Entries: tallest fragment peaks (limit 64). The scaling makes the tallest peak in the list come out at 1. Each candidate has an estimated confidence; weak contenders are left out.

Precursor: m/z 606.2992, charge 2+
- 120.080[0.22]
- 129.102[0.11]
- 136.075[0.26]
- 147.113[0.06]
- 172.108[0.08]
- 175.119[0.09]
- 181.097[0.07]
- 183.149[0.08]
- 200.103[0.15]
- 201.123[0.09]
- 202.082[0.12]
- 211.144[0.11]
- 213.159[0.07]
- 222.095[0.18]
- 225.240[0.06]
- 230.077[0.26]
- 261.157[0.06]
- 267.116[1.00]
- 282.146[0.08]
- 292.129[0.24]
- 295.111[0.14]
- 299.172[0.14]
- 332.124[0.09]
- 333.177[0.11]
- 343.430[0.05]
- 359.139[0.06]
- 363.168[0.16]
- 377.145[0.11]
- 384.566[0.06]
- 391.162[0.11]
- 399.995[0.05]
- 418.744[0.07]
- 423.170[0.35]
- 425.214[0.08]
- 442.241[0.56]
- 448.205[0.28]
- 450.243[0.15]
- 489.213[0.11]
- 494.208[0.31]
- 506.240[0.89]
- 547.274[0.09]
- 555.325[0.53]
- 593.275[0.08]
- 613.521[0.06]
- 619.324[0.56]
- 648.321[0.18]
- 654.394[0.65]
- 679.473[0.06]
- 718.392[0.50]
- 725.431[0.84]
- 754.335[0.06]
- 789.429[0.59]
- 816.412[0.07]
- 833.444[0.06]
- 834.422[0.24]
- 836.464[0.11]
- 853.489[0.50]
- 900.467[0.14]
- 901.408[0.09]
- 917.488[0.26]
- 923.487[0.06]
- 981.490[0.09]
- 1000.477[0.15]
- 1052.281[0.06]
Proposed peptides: {"MYQAVLPSM[+15.9949]R": "99%"}
Molecular formula: C52H86N14O15S2
Theoretical neutral mass: 1210.5839 Da
Precursor mass error: -0.0 ppm
Explained intensity: 72%
Backbone bonds with an ion: 6 of 9
Precursor neutral mass: 1210.584 Da
Ions assigned:
136.075: Y immonium
172.108: int. QA-CO
175.119: y1
183.149: int. LP-CO
200.103: int. QA
211.144: int. LP
213.159: int. VL
267.116: a2
292.129: int. YQ
295.111: b2
299.172: int. QAV
363.168: int. YQA
423.170: b3
442.241: y4-CH4SO
450.243: y8-H2O^2
489.213: y4-NH3
494.208: b4
506.240: y4
555.325: y5-CH4SO
593.275: b5
619.324: y5
654.394: y6-CH4SO
718.392: y6
725.431: y7-CH4SO
789.429: y7
853.489: y8-CH4SO
900.467: y8-NH3
917.488: y8

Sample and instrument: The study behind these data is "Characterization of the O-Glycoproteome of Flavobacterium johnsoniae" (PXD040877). The sample was sourced from Flavobacterium johnsoniae UW101. Sample conditions: strain: UW101; extract: SDS-PAGE gel bands, trypsin digest. Enzyme used for proteolysis: trypsin. Note that the instrument was Orbitrap Fusion Lumos.